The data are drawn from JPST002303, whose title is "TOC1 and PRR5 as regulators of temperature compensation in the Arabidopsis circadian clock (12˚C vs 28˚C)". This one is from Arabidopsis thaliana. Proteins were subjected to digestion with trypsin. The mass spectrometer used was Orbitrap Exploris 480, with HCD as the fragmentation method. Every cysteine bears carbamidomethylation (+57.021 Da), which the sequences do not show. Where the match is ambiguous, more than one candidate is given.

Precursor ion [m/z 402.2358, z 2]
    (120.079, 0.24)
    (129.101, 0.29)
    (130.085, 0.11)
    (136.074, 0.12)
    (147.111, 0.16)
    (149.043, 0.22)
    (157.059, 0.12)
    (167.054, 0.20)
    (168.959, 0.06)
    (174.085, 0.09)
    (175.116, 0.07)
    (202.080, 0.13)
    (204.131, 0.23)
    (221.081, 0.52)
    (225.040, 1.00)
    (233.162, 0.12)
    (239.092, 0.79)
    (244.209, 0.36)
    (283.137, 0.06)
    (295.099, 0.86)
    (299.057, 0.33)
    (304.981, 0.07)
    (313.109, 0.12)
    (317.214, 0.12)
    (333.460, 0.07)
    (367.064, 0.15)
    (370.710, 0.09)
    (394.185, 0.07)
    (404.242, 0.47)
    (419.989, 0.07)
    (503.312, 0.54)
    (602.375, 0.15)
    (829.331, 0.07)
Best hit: NSVVSLGK (prob. 0.99)
Modified residues: none
Elemental formula: C34H62N10O12
Monoisotopic mass: 802.4549 Da
Explained intensity: 29%
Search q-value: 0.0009
Neutral mass: 802.457 Da
Stretches of unproven order: N1-S2
Interpreted peaks:
    (120.079, 0.24) = ?
    (129.101, 0.29) = y1-H2O
    (130.085, 0.11) = y1-NH3
    (136.074, 0.12) = ?
    (147.111, 0.16) = y1
    (149.043, 0.22) = ?
    (157.059, 0.12) = ?
    (167.054, 0.20) = ?
    (168.959, 0.06) = ?
    (174.085, 0.09) = a2
    (175.116, 0.07) = ?
    (202.080, 0.13) = b2
    (204.131, 0.23) = y2
    (221.081, 0.52) = ?
    (225.040, 1.00) = ?
    (233.162, 0.12) = ?
    (239.092, 0.79) = ?
    (244.209, 0.36) = ?
    (283.137, 0.06) = b3-H2O
    (295.099, 0.86) = ?
    (299.057, 0.33) = ?
    (304.981, 0.07) = ?
    (313.109, 0.12) = ?
    (317.214, 0.12) = y3
    (333.460, 0.07) = ?
    (367.064, 0.15) = ?
    (370.710, 0.09) = ?
    (394.185, 0.07) = ?
    (404.242, 0.47) = y4
    (419.989, 0.07) = ?
    (503.312, 0.54) = y5
    (602.375, 0.15) = y6
    (829.331, 0.07) = ?